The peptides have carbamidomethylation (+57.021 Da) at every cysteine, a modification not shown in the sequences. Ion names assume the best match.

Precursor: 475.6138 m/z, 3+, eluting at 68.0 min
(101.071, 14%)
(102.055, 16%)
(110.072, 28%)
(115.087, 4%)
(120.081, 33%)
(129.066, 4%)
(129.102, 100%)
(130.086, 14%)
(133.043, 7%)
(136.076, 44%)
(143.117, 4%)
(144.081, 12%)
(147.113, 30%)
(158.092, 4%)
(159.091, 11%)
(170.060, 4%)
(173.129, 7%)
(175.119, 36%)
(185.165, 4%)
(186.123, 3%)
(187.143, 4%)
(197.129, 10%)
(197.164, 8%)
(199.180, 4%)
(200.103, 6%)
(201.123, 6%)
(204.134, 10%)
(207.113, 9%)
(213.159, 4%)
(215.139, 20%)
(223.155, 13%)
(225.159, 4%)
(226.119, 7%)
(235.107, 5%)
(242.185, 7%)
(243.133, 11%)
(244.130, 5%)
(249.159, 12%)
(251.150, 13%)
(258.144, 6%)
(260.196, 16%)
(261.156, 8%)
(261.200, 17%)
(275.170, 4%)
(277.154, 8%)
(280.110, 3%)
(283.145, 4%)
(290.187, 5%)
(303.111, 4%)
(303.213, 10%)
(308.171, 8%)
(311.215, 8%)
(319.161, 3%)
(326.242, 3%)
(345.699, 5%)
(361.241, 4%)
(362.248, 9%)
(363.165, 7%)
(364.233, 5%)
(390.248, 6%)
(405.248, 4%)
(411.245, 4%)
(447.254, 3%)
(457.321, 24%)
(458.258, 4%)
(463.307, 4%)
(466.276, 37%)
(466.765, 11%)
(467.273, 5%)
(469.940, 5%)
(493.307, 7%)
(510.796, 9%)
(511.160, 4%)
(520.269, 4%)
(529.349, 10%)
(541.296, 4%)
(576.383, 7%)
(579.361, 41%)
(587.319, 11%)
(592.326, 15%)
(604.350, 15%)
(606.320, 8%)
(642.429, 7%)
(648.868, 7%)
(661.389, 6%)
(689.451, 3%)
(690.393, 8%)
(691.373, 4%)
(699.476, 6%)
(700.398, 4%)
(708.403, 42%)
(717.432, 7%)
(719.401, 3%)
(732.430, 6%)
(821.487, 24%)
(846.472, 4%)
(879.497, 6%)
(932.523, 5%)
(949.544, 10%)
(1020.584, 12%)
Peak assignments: 101.07 Q immonium | 102.06 E immonium | 136.08 Y immonium | 158.09 y(1)-17 | 175.12 y(1) | 225.16 b(2)-17 | 242.19 b(2) | 290.19 y(4)^2+ | 303.21 y(2) | 345.70 y(5)-18^2+ | 363.17 YAQ internal | 405.25 b(3) | 411.25 y(6)^2+ | 466.28 y(3) | 466.77 y(7)-17^2+ | 469.94 parent-17^3+ | 510.80 y(8)^2+ | 579.36 y(4) | 587.32 b(5)-17 | 592.33 y(9)^2+ | 604.35 b(5) | 648.87 y(10)^2+ | 690.39 y(5)-18 | 691.37 y(5)-17 | 700.40 b(6)-17 | 708.40 y(5) | 717.43 b(6) | 821.49 y(6) | 846.47 b(7) | 932.52 y(7)-17 | 949.54 y(7) | 1020.58 y(8)
Plausible peptides:
#1 KLYAQLEIYKR (0.99)
Modifications: none
Chemical formula: C67H109N17O17
Precursor mass error: +0.6 ppm
Explained intensity: 40%
Bonds covered: 10 of 10
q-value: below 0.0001
Protein match: Metabotropic glycine receptor (Gpr158, Q8C419)
Residues whose order the peaks leave open: none
Another precursor seems to contribute: IEAACFATIKDGK/3 at m/z 475.25, with 147.11 y(1) | 204.13 y(2) | 243.13 b(2) | 319.16 y(3) | 447.25 y(4) | 661.39 y(6) | 879.50 y(8)

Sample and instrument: The sample material stems from Mus musculus. Recorded for this sample: genotype: wild type; material: forebrain; extract: integral membrane fraction (carbonate-extracted); time: adult. Proteolytic enzyme: trypsin.